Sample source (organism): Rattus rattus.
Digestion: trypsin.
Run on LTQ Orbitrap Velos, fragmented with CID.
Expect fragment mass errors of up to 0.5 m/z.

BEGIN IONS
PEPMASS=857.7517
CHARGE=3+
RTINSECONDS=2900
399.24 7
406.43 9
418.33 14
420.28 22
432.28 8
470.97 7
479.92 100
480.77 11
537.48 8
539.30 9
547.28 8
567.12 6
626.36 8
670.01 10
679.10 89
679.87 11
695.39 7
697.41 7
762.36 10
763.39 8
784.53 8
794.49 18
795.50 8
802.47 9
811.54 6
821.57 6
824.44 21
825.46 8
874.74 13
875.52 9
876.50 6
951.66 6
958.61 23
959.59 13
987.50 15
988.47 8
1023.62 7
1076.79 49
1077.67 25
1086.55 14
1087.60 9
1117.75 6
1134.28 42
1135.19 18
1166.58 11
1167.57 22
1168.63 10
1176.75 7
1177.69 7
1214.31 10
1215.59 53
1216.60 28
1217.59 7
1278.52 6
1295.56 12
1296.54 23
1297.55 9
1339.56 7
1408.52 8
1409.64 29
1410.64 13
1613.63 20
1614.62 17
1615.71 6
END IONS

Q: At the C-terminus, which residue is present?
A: R (arginine).

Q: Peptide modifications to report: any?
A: Yes, it carries an iTRAQ 8-plex tag on the N-terminus.

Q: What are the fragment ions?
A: 811.54 -> y_7+ | 406.43 -> y_7++ | 958.61 -> y_8+ | 479.92 -> y_8++ | 537.48 -> y_9++ | 679.10 -> y_12++ | 874.74 -> y_15++ | 1076.79 -> y_18++ | 420.28 -> b_1+ | 695.39 -> b_3+ | 824.44 -> b_4+ | 987.50 -> b_5+ | 1086.55 -> b_6+ | 1215.59 -> b_7+ | 1613.63 -> b_11+ | 697.41 -> y_6-NH3+ | 794.49 -> y_7-NH3+ | 670.01 -> y_12-H2O++ | 1295.56 -> b_8-NH3+ | 539.30 -> a_2+ or y_4-NH3+ | 795.50 -> y_7-NH3+ iso1 | 825.46 -> b_4+ iso1 | 959.59 -> y_8+ iso1 | 988.47 -> b_5+ iso1 | 1087.60 -> b_6+ iso1 | 1216.60 -> b_7+ iso1 | 1614.62 -> b_11+ iso1

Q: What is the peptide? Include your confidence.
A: [iTRAQ8plex]-DFQEYVEPGEDFPASPQRR (99%)

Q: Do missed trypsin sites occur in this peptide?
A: Cleavage was missed after R18, for a total of 1.

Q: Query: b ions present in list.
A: b1, b3, b4, b5, b6, b7 and b11.

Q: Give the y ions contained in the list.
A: y7, y8, y9, y12, y15 and y18.

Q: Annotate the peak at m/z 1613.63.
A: Assignment for m/z 1613.63: b_11+, i.e. the first 11 residues (DFQEYVEPGED), charge 1+.